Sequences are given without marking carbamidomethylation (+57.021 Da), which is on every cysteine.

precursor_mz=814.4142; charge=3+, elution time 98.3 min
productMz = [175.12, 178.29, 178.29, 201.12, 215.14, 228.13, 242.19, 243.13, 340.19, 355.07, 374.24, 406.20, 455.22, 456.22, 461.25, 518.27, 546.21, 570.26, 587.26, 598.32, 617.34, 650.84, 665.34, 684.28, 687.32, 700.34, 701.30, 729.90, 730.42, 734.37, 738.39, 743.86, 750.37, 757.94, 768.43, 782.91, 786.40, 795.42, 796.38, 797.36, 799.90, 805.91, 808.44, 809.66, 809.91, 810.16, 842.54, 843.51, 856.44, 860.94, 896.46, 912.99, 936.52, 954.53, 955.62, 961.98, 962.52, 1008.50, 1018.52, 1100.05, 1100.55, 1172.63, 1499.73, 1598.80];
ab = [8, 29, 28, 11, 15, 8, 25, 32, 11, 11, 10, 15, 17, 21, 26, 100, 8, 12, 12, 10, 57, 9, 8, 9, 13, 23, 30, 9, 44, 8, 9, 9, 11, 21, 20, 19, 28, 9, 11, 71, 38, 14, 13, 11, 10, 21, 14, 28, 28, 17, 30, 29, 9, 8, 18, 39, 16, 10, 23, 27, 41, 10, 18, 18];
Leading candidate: LEYLMAMMESEIDLLQVEKR (fairly confident, 90%)
PTMs: none | Molecular formula: C106H177N25O34S3 | Precursor mass error: +6.4 ppm | Backbone bonds with an ion: 8 of 19 | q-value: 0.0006 | Taxon: Escherichia coli | Observed mass: 2440.221 Da
Peak identities: y1+ 175.12, y12++ 729.90, y13++ 795.42, y14++ 860.94, y15++ 896.46, y16++ 961.98, y17++ 1018.52, y18++ 1100.05, b2+ 243.13, b3+ 406.20, a2+ 215.14, y18++ M+1 1100.55
Another precursor seems to contribute: VALQDAGLSVSDIDDVILVGGQTR (3+), giving y4+ 461.25, y5+ 518.27, b6+ 598.32, y6+ 617.34, y7+ 730.42, b8+ 768.43, y8+ 843.51, b10+ 954.53, y11+ 1172.63, b15+ 1499.73, b16+ 1598.80

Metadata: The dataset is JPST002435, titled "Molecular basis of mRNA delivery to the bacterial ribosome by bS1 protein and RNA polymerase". The sample is from Escherichia coli. Conditions of this sample: fraction: peptide SEC fraction 7. The sample was digested using trypsin. Fragmentation by HCD; spectra measured on Orbitrap Fusion Lumos.